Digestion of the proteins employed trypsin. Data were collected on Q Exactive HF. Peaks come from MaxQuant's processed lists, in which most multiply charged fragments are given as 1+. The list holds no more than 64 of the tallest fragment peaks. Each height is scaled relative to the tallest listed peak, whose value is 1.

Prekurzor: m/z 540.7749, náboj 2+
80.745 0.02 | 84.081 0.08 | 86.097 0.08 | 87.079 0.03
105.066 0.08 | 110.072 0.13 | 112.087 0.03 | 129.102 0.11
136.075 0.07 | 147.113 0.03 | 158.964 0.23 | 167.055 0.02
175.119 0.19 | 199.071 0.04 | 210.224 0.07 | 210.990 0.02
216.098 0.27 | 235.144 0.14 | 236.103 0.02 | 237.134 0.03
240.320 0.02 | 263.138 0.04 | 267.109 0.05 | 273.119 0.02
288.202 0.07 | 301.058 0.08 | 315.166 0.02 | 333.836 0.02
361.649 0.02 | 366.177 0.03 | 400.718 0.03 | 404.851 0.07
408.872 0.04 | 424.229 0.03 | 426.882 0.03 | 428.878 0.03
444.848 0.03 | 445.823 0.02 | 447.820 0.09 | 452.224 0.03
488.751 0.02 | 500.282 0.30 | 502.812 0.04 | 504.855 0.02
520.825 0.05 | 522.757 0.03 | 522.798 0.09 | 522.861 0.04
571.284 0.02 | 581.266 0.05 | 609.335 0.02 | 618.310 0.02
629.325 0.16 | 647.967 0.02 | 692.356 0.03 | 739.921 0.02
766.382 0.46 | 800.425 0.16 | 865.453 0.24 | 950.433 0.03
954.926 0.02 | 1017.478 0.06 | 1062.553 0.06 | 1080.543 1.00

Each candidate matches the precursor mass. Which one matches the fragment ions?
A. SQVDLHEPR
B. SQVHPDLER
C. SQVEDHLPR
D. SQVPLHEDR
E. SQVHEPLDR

Selected: E, SQVHEPLDR.

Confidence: 0.99
Annotation: 1080.543 -> prec; 766.382 -> y6; 500.282 -> y4; 216.098 -> b2; 865.453 -> y7; 175.119 -> y1; 629.325 -> y5; 110.072 -> immonium H; 86.097 -> immonium L/I; 581.266 -> b5; 199.071 -> b2-NH3; 112.087 -> immonium R-NH3; 424.229 -> y7-H2O^2; 452.224 -> b4; 366.177 -> internal VHE; 315.166 -> b3; 273.119 -> y2-NH3